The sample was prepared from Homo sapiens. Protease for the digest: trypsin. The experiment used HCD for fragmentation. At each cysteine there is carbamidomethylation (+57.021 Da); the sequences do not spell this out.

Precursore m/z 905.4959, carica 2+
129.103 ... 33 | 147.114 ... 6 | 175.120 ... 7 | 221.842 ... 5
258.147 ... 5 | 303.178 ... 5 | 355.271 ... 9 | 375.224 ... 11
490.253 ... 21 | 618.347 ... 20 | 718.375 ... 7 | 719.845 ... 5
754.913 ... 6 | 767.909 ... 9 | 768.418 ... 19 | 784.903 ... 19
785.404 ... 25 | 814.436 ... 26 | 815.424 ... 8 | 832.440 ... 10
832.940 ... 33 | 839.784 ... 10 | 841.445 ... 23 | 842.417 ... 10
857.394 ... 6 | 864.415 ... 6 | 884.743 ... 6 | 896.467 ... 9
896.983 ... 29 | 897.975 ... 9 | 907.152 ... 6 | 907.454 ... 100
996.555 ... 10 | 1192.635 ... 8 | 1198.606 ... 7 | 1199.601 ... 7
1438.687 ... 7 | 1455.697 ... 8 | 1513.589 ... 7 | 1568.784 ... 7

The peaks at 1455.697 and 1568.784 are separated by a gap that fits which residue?
Taking the difference yields 113.087, in agreement with leucine or isoleucine (L/I), residue mass 113.084.

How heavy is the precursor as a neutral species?
With 1.00728 as the proton mass, (m/z − 1.00728) × 2 = 1808.977 Da.

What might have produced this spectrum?
KLIQESDQHLKDVEK, almost certain, 99%

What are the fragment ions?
{"y1-18": 129.103, "y14-17^2+": 832.940, "p-17^2+": 896.983, "b7": 814.436, "y13^2+ isotope": 785.404, "y14^2+": 841.445, "y4": 490.253, "y5": 618.347, "y13^2+": 784.903, "y3": 375.224, "y8": 996.555, "b14^2+": 832.440, "b13^2+": 767.909, "b3": 355.271, "b10": 1192.635, "y12": 1455.697, "y12-17": 1438.687, "b12^2+": 718.375, "y10 isotope": 1199.601, "y13": 1568.784, "y10": 1198.606, "y1": 147.114, "y12-17^2+": 719.845, "y2-18": 258.147}

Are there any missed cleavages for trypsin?
After K1 and K11; 2 in total.

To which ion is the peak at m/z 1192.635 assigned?
m/z 1192.635 is labelled b10, which refers to the first 10 residues (KLIQESDQHL), charge 1+.

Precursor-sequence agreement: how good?
The calculated value is m/z 905.4889, and the resulting error is +7.7 ppm.